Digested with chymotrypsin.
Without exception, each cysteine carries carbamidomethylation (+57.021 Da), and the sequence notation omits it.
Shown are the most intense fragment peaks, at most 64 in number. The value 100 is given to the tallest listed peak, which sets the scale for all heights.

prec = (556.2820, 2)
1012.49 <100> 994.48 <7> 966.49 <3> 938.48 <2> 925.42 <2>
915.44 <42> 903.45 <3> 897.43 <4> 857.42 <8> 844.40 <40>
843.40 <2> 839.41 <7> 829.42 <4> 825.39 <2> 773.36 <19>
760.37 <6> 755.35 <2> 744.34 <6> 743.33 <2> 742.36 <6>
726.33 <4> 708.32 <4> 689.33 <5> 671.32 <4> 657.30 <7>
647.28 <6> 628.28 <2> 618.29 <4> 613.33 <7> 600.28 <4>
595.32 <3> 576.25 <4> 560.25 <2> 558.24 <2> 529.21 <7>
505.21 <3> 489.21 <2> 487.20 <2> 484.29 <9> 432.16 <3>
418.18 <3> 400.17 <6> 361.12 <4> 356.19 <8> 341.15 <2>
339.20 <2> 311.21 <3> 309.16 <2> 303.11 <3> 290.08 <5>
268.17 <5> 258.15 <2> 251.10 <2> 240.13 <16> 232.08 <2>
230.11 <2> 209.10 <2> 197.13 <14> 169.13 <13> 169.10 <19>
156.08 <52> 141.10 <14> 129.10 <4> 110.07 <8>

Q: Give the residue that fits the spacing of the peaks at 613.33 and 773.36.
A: The gap is 160.03, which matches cysteine (C) with carbamidomethylation, residue mass 160.03.

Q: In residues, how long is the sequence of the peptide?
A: Residue count: 10.

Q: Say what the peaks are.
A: 110.07 [H immonium], 141.10 [PA-CO internal], 156.08 [y1], 169.10 [PA internal], 169.13 [a2], 197.13 [b2], 232.08 [AC internal], 240.13 [PAA internal], 258.15 [EK internal], 268.17 [b3], 290.08 [CE internal], 303.11 [AAC internal], 311.21 [a4], 339.20 [b4], 356.19 [y3], 361.12 [ACE internal], 400.17 [PAAC internal], 418.18 [CEK internal], 432.16 [AACE internal], 484.29 [y4], 489.21 [ACEK internal], 505.21 [CEKS internal], 529.21 [PAACE internal], 595.32 [y5-H2O], 600.28 [a6], 613.33 [y5], 628.28 [b6], 657.30 [PAACEK internal], 755.35 [y6-H2O], 773.36 [y6], 825.39 [b8-H2O], 843.40 [b8], 844.40 [y7], 897.43 [y8-H2O], 915.44 [y8], 938.48 [b9-H2O], 994.48 [y9-H2O], 1012.49 [y9]

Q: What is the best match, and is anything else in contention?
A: VPAACEKSIH
Match probability: 99%

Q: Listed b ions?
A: b2, b3, b4, b6 and b8.

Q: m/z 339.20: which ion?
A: Ion b4 is the peak at m/z 339.20: the first 4 residues (VPAA), charge 1+.